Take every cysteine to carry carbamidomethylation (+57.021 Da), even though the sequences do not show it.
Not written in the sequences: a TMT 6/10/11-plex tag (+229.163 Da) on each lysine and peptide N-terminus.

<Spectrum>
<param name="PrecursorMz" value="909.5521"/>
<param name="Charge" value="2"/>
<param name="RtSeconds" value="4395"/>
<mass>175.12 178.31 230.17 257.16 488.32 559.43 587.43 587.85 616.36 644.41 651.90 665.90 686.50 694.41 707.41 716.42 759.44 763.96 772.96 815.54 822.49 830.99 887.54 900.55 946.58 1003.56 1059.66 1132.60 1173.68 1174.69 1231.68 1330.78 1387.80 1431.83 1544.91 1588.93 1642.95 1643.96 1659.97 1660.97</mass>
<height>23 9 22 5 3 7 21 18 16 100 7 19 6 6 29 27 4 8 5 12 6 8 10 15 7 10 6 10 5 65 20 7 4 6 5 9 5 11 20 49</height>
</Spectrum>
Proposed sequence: KVEMLDGVTIVR (confidence 99%)
Elemental formula: C75[13C]8H146N18[15N]2O22S | Monoisotopic mass: 1817.0850 Da | Mass error: +2.5 ppm | Share of listed intensity explained: 77% | Bond coverage: 11 of 11 | Measured neutral mass: 1817.090 Da | Residues the ladder does not order: none
Fragment ions: y6 (644.41), b6 (1174.69), b9-H2O²⁺ (707.41), b9²⁺ (716.42), y1 (175.12), whole tag (230.17), b1 (587.43), y11 (1231.68), b8²⁺ (665.90), b6²⁺ (587.85), b7²⁺ (616.36), parent-H2O²⁺ (900.55), b3 (815.54), y10 (1132.60), y9 (1003.56), b10-H2O²⁺ (763.96), b8 (1330.78), b4 (946.58), a1 (559.43), b2 (686.50), b9 (1431.83), b11²⁺ (822.49), b5 (1059.66), y2-NH3 (257.16), b10²⁺ (772.96), b10 (1544.91), y7 (759.44), y4 (488.32)

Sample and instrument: Taxonomy: Arabidopsis thaliana. Sample conditions: strain: Col-4; material: seedlings; genotype: wild type; medium: half-strength Murashige and Skoog, 1% sucrose, agar; fraction: 5. Enzyme: trypsin. Acquisition details: instrument Orbitrap Fusion Lumos, fragmentation HCD.